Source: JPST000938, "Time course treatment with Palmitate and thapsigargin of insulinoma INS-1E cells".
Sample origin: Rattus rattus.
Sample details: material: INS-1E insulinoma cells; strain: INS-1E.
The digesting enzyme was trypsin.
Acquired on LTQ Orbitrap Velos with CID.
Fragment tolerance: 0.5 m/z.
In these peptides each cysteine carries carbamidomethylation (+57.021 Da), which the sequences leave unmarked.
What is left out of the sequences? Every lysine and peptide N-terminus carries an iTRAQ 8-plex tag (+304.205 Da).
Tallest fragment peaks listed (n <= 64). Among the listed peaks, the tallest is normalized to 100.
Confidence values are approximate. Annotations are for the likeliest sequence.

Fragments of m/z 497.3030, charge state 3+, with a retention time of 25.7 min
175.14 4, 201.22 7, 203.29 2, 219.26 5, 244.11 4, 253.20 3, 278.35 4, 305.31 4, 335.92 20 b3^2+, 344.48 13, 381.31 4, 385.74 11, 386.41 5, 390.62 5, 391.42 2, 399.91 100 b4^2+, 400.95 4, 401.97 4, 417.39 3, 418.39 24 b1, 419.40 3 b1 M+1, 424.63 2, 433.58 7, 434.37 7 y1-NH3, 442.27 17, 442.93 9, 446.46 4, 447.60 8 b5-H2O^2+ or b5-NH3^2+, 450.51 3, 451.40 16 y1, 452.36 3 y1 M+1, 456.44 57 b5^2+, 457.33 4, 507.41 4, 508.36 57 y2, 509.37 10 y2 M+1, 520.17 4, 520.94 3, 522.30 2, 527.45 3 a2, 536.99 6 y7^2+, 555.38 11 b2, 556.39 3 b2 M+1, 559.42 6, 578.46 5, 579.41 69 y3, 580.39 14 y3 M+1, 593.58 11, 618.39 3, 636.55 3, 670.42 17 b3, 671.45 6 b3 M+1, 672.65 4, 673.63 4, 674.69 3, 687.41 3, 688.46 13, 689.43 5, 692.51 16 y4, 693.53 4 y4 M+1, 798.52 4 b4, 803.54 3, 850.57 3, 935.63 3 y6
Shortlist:
* LHDQLAGK, confident, 99%
Modifications: only the fixed ones
Formula: C52[13C]14H112N18[15N]2O18
Precursor mass error: -0.1 ppm
Share of listed intensity explained: 69%
Cleavages seen: 7 of 7
Order taken from the database: none